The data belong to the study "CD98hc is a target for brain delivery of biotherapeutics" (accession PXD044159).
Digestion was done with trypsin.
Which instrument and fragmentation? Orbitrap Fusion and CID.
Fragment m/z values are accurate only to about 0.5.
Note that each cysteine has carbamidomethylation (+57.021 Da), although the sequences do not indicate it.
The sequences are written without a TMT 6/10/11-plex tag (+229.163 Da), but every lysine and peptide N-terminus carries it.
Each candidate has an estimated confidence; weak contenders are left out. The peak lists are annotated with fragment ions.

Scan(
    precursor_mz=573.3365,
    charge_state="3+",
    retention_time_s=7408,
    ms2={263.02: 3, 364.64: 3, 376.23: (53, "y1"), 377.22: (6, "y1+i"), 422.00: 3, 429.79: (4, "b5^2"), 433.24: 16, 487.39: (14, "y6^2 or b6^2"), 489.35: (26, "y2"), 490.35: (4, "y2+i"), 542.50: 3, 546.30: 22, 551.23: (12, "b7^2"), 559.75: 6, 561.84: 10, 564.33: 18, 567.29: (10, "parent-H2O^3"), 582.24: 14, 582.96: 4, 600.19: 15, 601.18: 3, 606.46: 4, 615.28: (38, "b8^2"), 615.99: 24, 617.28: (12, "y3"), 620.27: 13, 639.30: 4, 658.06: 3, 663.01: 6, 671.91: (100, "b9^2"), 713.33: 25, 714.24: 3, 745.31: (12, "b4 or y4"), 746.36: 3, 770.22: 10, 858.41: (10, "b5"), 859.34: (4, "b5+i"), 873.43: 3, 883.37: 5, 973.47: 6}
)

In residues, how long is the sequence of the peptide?
Peptide length = 10 residues.

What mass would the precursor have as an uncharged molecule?
Multiplying (m/z − 1.00728) by 3 gives a neutral mass of 1716.988 Da.

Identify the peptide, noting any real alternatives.
CLLELDQQIK 0.99

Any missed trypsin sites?
Missed cleavages: none.

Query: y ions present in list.
y1, y2 and y3.